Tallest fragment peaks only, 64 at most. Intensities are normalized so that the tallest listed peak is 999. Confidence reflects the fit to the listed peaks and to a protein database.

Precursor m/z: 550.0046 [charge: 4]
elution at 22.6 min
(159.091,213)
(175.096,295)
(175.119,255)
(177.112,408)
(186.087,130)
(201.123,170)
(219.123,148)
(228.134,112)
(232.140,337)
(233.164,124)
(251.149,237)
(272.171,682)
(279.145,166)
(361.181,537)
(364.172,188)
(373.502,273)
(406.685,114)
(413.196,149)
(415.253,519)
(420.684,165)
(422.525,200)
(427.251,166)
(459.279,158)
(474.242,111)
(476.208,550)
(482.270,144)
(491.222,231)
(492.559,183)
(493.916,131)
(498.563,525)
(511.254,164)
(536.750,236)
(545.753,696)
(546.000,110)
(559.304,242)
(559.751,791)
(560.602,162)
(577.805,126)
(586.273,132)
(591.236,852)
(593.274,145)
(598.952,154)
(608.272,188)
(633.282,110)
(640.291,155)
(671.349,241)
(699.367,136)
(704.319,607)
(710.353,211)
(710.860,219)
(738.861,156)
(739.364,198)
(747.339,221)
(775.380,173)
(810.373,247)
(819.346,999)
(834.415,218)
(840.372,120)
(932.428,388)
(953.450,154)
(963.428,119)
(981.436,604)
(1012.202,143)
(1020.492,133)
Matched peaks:
m/z 175.119: y(1)
m/z 232.140: y(2)
m/z 361.181: y(3)
m/z 476.208: y(4)
m/z 591.236: y(5)
m/z 704.319: y(6)
m/z 819.346: y(7)
m/z 932.428: y(8)
m/z 640.291: y(17)^3
m/z 279.145: b(2)
m/z 981.436: b(9)
m/z 491.222: b(9)^2
m/z 559.751: b(10)^2
m/z 373.502: b(10)^3
m/z 633.282: b(11)^2
m/z 422.525: b(11)^3
m/z 747.339: b(13)^2
m/z 498.563: b(13)^3
m/z 963.428: b(9)-18
m/z 251.149: a(2)
ID: [+27.9949]-IHGTDRDSAHFLDLDDEGR
Match confidence: 0.65
Precursor neutral mass: 2195.989 Da

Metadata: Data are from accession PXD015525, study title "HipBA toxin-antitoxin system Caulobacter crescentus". The sample under study is from Caulobacter vibrioides NA1000. Conditions of this sample: strain: NA1000; material: cells; genotype: wild type; time: exponential phase; medium: PYE; extract: SCX fraction, IMAC phosphopeptide enrichment. Proteins were proteolysed with trypsin. Recorded with HCD fragmentation (instrument: Q Exactive).